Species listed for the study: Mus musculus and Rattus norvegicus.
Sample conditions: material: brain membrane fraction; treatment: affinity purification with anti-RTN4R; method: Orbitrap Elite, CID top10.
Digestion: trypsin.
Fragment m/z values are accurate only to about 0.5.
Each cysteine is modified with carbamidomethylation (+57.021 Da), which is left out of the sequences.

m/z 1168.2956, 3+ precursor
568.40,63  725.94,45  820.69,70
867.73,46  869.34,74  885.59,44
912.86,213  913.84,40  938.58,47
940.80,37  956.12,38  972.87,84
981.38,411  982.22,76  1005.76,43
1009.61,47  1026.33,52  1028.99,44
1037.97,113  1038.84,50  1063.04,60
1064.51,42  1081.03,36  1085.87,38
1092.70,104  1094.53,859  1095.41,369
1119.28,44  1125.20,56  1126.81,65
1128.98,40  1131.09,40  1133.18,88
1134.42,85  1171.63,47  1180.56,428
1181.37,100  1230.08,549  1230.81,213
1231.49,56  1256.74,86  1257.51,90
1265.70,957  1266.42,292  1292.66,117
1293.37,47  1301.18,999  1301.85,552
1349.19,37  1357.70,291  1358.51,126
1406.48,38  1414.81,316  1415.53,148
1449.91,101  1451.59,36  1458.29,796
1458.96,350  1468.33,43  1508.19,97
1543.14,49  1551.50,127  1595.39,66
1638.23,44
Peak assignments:
568.40  y6
725.94  y15²⁺
912.86  y19²⁺
981.38  y20²⁺
1037.97  y21²⁺
1092.70  y34³⁺
1094.53  y22²⁺
1171.63  y24-H2O²⁺
1180.56  y24²⁺
1230.08  y25²⁺
1256.74  y26-H2O²⁺
1265.70  y26²⁺
1292.66  y27-NH3²⁺ or y27-H2O²⁺
1301.18  y27²⁺
1357.70  y28²⁺
1414.81  y29²⁺
1458.29  y30²⁺
1468.33  b30²⁺
1551.50  y32²⁺
Best hit: LNSSSVSNLAAVGDLLHSSQ[+0.9840]ASLTAALGLRPAPAGR
Confidence: fair, 75%
Other possibilities: anything else - speculative, 25%